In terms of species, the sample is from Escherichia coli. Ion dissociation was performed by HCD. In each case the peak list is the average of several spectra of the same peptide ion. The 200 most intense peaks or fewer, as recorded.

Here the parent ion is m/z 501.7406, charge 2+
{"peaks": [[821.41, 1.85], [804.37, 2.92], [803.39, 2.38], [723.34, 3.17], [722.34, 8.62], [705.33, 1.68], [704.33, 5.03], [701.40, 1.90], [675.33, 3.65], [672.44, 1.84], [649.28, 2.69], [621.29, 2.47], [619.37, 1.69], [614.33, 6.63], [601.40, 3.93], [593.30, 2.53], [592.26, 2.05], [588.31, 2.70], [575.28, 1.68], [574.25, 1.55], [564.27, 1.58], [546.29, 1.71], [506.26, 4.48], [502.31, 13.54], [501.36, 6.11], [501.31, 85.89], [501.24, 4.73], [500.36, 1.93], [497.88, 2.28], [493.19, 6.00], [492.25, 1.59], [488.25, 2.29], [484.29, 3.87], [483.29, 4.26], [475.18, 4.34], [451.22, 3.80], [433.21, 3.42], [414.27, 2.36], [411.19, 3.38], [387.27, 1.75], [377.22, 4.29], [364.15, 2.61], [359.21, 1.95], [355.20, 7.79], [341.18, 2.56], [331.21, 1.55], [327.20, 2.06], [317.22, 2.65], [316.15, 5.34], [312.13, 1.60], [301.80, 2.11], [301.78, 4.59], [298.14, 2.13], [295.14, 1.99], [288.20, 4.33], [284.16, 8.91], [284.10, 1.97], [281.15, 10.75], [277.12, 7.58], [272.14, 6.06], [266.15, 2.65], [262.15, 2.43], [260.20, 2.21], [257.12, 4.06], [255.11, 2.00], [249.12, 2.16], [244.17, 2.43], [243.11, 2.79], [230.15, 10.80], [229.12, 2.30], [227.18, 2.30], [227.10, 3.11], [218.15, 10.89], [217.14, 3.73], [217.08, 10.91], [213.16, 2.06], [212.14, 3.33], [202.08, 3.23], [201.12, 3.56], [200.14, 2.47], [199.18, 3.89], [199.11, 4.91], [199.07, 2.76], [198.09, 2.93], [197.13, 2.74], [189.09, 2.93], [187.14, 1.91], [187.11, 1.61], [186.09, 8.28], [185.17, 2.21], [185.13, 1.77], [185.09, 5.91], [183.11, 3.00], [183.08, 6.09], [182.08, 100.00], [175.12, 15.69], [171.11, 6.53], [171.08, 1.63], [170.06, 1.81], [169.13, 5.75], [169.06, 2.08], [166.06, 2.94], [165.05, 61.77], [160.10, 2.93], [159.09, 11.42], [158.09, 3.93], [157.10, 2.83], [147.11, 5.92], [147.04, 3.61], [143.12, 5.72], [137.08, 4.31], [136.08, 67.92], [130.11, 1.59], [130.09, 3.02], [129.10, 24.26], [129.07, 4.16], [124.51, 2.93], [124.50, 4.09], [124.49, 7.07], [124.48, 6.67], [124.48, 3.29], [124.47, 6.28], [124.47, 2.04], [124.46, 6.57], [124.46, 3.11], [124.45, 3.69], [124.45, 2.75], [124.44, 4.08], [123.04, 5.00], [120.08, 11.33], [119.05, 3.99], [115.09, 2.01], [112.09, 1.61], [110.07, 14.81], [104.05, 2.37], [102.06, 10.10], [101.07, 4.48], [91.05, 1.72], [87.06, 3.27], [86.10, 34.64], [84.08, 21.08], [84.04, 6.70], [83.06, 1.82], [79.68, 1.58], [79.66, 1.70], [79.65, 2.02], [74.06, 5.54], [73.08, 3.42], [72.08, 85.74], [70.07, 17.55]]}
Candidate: TPEEEELR
Confidence in the match: fairly high, 90%
Lower-ranked matches: none close
PTMs: none
Elemental formula: C41H67N11O18
Calculated monoisotopic mass: 1001.4666 Da
Backbone bonds with an ion: 6 of 7
From protein: Pyruvate dehydrogenase [ubiquinone] (poxB, P07003)
Location: 185-192
Peak assignments: 175.12 (y1); 288.20 (y2); 546.29 (y4); 675.33 (y5); 804.37 (y6); 451.22 (y7++); 199.11 (b2); 158.09 (y1-NH3); 74.06 (a1); 171.11 (a2); 70.07 (P immonium); 84.04 (E-H2O immonium); 86.10 (L/I immonium); 102.06 (E immonium); 112.09 (R-NH3 immonium)